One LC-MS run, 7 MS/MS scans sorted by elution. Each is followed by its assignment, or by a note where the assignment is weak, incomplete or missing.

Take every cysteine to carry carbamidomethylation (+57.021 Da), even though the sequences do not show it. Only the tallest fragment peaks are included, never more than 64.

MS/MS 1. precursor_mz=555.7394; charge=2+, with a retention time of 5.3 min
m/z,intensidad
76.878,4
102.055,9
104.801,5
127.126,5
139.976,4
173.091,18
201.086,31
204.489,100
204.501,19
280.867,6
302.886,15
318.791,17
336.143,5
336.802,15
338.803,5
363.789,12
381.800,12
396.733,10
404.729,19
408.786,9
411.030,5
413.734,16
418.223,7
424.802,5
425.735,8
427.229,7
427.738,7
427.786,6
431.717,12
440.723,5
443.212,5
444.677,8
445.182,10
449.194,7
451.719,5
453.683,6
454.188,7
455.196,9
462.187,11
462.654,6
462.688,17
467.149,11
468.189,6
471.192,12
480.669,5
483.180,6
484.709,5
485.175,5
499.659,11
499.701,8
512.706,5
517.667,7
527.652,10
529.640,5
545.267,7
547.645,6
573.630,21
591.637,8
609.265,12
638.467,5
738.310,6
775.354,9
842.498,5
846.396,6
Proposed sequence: unidentified

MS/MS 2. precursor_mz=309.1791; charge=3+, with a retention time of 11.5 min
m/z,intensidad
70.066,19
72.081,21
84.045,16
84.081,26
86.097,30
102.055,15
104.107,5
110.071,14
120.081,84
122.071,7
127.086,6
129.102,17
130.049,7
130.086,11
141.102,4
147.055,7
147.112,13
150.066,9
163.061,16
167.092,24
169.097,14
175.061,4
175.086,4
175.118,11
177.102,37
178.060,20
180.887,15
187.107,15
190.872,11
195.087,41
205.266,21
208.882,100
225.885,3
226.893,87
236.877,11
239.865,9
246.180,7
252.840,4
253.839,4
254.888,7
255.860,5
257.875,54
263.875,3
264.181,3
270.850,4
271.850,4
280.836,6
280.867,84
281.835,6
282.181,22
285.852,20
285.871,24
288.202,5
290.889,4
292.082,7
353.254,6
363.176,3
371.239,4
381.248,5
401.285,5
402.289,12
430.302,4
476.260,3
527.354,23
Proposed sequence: GFGHPALVK
Match confidence: 98%
Mods: none
Calculated mass: 924.5181 Da
Fragment ions: 70.066 is P immonium | 72.081 is V immonium | 84.081 is K-NH3 immonium | 86.097 is L/I immonium | 110.071 is H immonium | 120.081 is F immonium | 129.102 is y1-H2O | 130.086 is y1-NH3 | 147.112 is y1 | 177.102 is a2 | 246.180 is y2 | 264.181 is y5^2 | 282.181 is int(PAL) | 363.176 is int(GHPA) | 381.248 is int(PALV) | 430.302 is y4 | 527.354 is y5

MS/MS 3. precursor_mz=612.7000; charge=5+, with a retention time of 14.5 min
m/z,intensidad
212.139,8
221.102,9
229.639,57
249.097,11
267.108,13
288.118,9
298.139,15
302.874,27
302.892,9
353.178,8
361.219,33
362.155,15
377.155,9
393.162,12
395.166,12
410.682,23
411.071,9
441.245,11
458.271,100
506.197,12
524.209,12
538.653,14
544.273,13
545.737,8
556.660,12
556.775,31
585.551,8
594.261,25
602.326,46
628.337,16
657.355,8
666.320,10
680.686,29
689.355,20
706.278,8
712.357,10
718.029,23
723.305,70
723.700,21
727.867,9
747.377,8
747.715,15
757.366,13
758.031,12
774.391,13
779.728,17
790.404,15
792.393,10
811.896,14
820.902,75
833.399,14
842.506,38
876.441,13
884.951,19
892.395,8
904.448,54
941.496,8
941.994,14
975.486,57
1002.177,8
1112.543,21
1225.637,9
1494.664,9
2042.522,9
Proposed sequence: AQEHQEPAESALKGETGALHANTSGSPSVR
Match confidence: 99%
Mods: none
Calculated mass: 3058.4704 Da
Fragment ions: 229.639 is y4^2 | 249.097 is int(EH-H2O) | 267.108 is int(EH) | 288.118 is int(AES) | 298.139 is int(EPA) | 361.219 is y3 | 362.155 is b6^2 | 377.155 is int(QEH-H2O) | 395.166 is int(QEH) | 410.682 is b7^2 | 441.245 is y4-NH3 | 458.271 is y4 | 524.209 is int(EHQE) | 556.775 is y11^2 | 594.261 is b5 | 602.326 is y6 | 680.686 is y21^3 | 689.355 is y7 | 706.278 is b6-NH3 | 723.305 is b6 | 723.700 is y22^3 | 727.867 is y15^2 | 747.377 is y23^3 | 747.715 is y23^3 13C | 757.366 is b22^3 | 779.728 is y24^3 | 790.404 is y8 | 792.393 is y16^2 | 811.896 is y17-H2O^2 | 820.902 is y17^2 | 876.441 is y18-NH3^2 | 884.951 is y18^2 | 904.448 is y9 | 941.496 is y19^2 | 941.994 is y19^2 13C | 975.486 is y10 | 1112.543 is y11 | 1225.637 is y12

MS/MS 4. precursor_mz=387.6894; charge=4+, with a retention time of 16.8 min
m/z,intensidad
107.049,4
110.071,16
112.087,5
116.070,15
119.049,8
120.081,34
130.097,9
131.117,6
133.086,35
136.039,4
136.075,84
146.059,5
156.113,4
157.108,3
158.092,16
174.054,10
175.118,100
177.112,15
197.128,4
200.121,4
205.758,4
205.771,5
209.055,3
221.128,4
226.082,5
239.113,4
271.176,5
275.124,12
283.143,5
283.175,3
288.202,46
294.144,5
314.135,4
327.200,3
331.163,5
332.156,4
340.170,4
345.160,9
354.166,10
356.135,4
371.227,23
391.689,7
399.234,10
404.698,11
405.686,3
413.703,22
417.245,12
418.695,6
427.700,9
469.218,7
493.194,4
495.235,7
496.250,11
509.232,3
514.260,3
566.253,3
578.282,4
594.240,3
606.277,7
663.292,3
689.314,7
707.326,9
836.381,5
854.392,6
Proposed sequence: no confident match

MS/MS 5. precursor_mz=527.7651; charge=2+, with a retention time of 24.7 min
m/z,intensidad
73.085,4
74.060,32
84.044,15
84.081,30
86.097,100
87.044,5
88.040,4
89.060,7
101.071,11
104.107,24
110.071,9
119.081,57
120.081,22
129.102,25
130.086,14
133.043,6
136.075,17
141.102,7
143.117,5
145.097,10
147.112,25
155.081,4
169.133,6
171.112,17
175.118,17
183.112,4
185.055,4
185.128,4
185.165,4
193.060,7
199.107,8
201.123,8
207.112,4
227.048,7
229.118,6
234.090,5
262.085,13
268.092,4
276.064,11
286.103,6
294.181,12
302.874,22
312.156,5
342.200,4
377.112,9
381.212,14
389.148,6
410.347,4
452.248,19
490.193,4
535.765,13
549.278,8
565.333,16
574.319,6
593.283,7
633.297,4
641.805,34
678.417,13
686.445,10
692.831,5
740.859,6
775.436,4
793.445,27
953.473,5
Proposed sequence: TCDLLASFK
Match confidence: 99%
Mods: only the fixed ones
Calculated mass: 1053.5165 Da
Fragment ions: 74.060 is a1 | 84.081 is K-NH3 immonium | 86.097 is L/I immonium | 88.040 is D immonium | 120.081 is F immonium | 129.102 is y1-H2O | 130.086 is y1-NH3 | 133.043 is C(cam) immonium | 147.112 is y1 | 185.128 is int(LA) | 201.123 is int(DL-CO) | 229.118 is int(DL) | 234.090 is a2 | 262.085 is b2 | 276.064 is int(CD) | 294.181 is y2 | 342.200 is int(DLL) | 377.112 is b3 | 381.212 is y3 | 389.148 is int(CDL) | 452.248 is y4 | 490.193 is b4 | 565.333 is y5 | 678.417 is y6 | 775.436 is y7-H2O | 793.445 is y7 | 953.473 is y8

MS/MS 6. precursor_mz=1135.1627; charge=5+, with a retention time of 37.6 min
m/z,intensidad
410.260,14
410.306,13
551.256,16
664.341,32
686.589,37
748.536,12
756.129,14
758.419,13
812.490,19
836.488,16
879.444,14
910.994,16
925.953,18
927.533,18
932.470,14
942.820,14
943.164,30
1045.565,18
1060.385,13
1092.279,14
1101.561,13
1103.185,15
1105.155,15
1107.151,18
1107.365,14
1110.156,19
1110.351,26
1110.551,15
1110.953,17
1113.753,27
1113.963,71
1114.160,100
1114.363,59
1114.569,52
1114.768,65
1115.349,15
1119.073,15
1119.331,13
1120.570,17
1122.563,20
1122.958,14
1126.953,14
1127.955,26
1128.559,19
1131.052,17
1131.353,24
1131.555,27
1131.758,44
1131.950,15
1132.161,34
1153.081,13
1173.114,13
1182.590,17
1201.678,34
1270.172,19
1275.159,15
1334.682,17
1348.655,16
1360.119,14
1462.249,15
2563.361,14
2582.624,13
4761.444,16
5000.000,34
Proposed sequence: unidentified

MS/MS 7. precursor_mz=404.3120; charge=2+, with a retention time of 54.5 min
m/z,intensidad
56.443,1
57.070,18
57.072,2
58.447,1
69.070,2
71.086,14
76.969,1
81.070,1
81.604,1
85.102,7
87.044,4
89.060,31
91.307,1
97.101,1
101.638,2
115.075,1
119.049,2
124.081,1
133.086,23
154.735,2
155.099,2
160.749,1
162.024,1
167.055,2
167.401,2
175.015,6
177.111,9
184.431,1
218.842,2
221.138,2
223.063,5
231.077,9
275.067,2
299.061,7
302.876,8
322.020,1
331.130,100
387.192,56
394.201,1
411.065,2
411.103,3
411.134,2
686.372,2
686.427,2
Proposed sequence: unidentified

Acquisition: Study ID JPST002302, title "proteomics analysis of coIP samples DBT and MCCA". Source organism: Mus musculus. Heart lysates in RIPA buffer immunoprecipitated with anti-DBT, anti-MCCA or IgG on protein G beads; tryptic peptides analysed label-free by nanoLC C18 on Q Exactive HF, positive ESI, data-dependent acquisition. Sample details: treatment: anti-MCCA antibody pull-down. Digestion was done with trypsin. Spectra were acquired by HCD fragmentation.